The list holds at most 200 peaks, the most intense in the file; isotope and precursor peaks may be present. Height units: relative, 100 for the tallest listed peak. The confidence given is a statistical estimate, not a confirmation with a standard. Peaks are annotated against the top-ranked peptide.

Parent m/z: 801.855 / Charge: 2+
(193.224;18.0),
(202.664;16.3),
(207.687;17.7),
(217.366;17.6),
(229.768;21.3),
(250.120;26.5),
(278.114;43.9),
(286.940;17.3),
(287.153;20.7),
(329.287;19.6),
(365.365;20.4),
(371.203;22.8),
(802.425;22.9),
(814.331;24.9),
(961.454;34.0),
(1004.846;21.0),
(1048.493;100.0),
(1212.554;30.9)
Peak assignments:
m/z 371.20: y3 +HSK
m/z 961.45: y9
m/z 1048.49: y10 +S
m/z 278.11: b2 +YN
m/z 250.12: a2
Candidate: YNNYSSDSSTLHSK 90%
Mods: none | Elemental formula: C67H99N19O27 | Calculated mass: 1601.6958 Da | Explained intensity: 46% | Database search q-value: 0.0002 | Protein's organism: Saccharomyces cerevisiae

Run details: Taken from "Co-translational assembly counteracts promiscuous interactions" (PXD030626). The sample was sourced from Saccharomyces cerevisiae. Strep-Tactin affinity pull-down eluates reduced (TCEP), alkylated (IAA), S-trap tryptic digestion, OASIS desalting; nano-LC C18 (50 cm) 90 min gradient, data-dependent HCD on Orbitrap Fusion Lumos. Experimental condition: material: affinity pull-down eluate. Digestion enzyme: trypsin. Instrument | Orbitrap Fusion Lumos. Fragments with a clear isotope pattern were recalculated as singly charged ions.